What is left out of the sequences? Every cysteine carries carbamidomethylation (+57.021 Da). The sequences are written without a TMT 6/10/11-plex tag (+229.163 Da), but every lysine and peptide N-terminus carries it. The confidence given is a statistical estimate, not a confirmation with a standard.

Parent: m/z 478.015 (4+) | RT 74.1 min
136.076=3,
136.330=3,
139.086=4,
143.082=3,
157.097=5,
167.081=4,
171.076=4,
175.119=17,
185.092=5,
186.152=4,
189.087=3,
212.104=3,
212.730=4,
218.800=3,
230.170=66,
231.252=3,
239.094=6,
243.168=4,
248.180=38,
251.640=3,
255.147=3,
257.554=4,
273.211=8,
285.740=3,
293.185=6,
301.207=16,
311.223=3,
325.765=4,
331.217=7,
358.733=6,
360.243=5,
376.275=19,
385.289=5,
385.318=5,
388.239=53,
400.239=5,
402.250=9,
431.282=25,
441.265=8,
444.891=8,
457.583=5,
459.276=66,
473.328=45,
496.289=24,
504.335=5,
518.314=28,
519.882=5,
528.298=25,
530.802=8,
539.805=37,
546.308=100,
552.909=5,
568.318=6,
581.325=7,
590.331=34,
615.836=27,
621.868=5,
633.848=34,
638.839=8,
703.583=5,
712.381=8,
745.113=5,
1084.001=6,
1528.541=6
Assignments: 157.097 is int. SP-CO; 167.081 is int. SP-H2O; 171.076 is int. ST-H2O; 185.092 is int. SP; 189.087 is int. ST; 230.170 is intact tag; 273.211 is a1; 301.207 is b1; 358.733 is y4 2+; 360.243 is a2; 376.275 is y1; 388.239 is b2; 402.250 is y5 2+; 431.282 is a3; 441.265 is b3-H2O; 459.276 is b3; 473.328 is y2; 496.289 is y7 2+; 518.314 is a4; 528.298 is b4-H2O; 530.802 is y8-H2O 2+; 539.805 is y8 2+; 546.308 is b4; 581.325 is y9-H2O 2+; 590.331 is y9 2+; 633.848 is y10 2+; 712.381 is b6-H2O
Candidate: ASASPSTSSTSSRPK
Est. probability: 0.99
Also possible: nothing close
Mods: only the fixed ones | Elemental formula: C73[13C]8H139N21[15N]2O29 | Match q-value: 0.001 | Stretches of unproven order: S9-T10, S12-R13

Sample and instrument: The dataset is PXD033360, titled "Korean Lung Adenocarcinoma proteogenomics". Source species: Homo sapiens. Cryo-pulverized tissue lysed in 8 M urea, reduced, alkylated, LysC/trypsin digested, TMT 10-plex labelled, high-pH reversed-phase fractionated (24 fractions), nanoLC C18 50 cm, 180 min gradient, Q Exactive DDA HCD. Sample conditions: material: lung tissue; clinical group: never-smoker lung adenocarcinoma without EGFR or ALK alteration; extract: tryptic peptides, high-pH reversed-phase fraction, global proteome; fraction: 20. The peptides result from digestion with trypsin. These are HCD spectra acquired on Q Exactive.